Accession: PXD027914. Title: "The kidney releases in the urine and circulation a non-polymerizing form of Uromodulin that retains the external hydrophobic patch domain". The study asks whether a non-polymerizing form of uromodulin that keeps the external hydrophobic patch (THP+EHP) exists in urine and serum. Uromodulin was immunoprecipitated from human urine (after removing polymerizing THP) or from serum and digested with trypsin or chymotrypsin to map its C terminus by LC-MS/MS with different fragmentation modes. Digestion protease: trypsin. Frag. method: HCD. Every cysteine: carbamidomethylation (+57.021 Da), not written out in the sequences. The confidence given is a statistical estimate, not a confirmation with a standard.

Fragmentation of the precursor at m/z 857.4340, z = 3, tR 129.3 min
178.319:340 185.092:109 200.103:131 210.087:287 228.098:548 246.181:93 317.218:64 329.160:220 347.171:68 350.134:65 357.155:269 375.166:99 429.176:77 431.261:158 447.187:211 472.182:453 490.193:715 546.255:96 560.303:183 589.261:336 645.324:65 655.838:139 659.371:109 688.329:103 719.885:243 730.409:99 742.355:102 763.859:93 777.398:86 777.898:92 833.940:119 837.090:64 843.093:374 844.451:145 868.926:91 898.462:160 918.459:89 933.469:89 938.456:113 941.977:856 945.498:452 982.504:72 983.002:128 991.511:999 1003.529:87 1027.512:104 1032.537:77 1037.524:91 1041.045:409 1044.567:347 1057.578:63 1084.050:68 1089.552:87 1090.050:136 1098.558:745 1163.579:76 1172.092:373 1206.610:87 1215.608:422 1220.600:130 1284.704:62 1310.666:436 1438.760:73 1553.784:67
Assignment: (carb)-PSFDVVSELDKHEVTNAVENAVK
Estimated probability: 65%
Neutral mass: 2569.280 Da
Ions assigned:
mz,ion
200.103,a2
210.087,b2-H2O
228.098,b2
246.181,y2
317.218,y3
347.171,a3
350.134,internal-SFD
357.155,b3-H2O
375.166,b3
431.261,y4
472.182,b4-H2O
490.193,b4
560.303,y5
589.261,b5
655.838,y12^2
659.371,y6
688.329,b6
719.885,y13^2
730.409,y7
763.859,b13^2
777.398,y14^2
777.898,y14^2 iso1
833.940,y15^2
844.451,y8
898.462,y16^2
933.469,y17-NH3^2
941.977,y17^2
945.498,y9
982.504,y18-H2O^2
983.002,y18-NH3^2
991.511,y18^2
1032.537,y19-NH3^2
1041.045,y19^2
1044.567,y10
1089.552,y20-H2O^2
1090.050,y20-NH3^2
1098.558,y20^2
1163.579,y21-NH3^2
1172.092,y21^2
1206.610,y22-H2O^2
1215.608,y22^2
1310.666,y12
1438.760,y13
1553.784,y14